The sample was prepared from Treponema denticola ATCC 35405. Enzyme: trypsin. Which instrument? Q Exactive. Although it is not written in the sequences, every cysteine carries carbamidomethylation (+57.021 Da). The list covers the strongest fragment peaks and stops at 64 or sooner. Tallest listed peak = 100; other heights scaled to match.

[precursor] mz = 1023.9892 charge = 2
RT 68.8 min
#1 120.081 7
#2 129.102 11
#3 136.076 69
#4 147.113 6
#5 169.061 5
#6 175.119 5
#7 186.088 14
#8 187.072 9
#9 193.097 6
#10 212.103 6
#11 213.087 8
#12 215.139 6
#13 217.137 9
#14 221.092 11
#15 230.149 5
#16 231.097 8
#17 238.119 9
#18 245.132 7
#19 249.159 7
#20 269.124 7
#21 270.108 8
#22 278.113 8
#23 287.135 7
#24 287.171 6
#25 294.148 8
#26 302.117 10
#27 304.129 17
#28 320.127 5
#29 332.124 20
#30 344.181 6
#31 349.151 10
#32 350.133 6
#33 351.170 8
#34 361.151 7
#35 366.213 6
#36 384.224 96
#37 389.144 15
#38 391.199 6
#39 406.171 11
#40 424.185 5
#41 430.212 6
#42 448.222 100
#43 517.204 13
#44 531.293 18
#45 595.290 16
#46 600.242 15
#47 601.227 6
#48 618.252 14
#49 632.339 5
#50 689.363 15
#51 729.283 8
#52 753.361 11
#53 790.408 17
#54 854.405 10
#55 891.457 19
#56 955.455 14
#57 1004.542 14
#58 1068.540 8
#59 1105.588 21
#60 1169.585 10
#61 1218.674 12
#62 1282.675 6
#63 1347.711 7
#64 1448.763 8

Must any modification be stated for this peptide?
Affirmative: oxidation on M18.

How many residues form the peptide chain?
A total of 19 residues.

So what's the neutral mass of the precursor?
Neutral mass = 2 × (m/z − 1.00728) = 2045.964 Da.

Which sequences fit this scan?
  EGYGQTELTLTTGTFPGM(ox)K, 99%

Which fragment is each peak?
147.113 (y1), 294.148 (y2), 351.170 (y3), 448.222 (y4), 595.290 (y5), 753.361 (y7), 854.405 (y8), 955.455 (y9), 1068.540 (y10), 1169.585 (y11), 1282.675 (y12), 187.072 (b2), 350.133 (b3), 129.102 (y1-H2O), 230.149 (y2-CH4SO), 287.171 (y3-CH4SO), 384.224 (y4-CH4SO), 430.212 (y4-H2O), 531.293 (y5-CH4SO), 632.339 (y6-CH4SO), 689.363 (y7-CH4SO), 790.408 (y8-CH4SO), 891.457 (y9-CH4SO), 1004.542 (y10-CH4SO), 1105.588 (y11-CH4SO), 1218.674 (y12-CH4SO), 1347.711 (y13-CH4SO), 1448.763 (y14-CH4SO), 169.061 (b2-H2O), 332.124 (b3-H2O), 389.144 (b4-H2O), 517.204 (b5-H2O), 618.252 (b6-H2O), 186.088 (GQ internal), 193.097 (GY-CO internal), 213.087 (TE-H2O internal), 215.139 (LT internal), 221.092 (GY internal), 231.097 (TE internal), 269.124 (GQT-H2O internal), 278.113 (GYG internal), 287.135 (GQT internal), 302.117 (PGM(ox) internal), 344.181 (TEL internal), 349.151 (YGQ internal), 406.171 (GYGQ internal), 120.081 (Imm-F), 136.076 (Imm-Y)

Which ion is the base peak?
The peak at m/z 448.222 is the ion y4, which here means the last 4 residues (PGMK), charge 1+.

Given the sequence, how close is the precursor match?
The m/z should be 1023.9881 in theory, so the error is +1.1 ppm.